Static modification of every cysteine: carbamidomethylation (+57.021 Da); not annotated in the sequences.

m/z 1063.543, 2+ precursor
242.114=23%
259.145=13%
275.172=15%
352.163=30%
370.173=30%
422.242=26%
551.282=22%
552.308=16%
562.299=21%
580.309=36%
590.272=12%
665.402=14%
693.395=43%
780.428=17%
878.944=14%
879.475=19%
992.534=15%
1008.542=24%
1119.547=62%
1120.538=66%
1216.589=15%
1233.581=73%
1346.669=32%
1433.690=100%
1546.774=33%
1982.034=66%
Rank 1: SGPAGPILSLNPQEDVEFQK, high, 99%
Intensity explained: 77% | Species: Homo sapiens | Peptide ends: one end was not made by the enzyme
Peak annotations: y2 = 275.172, y3 = 422.242, y4 = 551.282, y9 = 1119.547, y10 = 1233.581, y11 = 1346.669, y12 = 1433.690, y13 = 1546.774, y18 = 1982.034, b3 = 242.114, b5 = 370.173, b7 = 580.309, b8 = 693.395, b9 = 780.428, b5-H2O = 352.163, b7-H2O = 562.299, a8 = 665.402

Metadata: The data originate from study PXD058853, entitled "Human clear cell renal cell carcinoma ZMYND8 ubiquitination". Sampled organism(s): Homo sapiens. The sample: strain: HEK293T; material: cell lysate immunoprecipitate; genotype: overexpression of tagged ZMYND8, ubiquitin and SPOP. Proteolysis was carried out with trypsin. Mass spectrometer used: LTQ Orbitrap Elite. Fragment m/z values are singly charged equivalents where a charge could be assigned, and as recorded otherwise.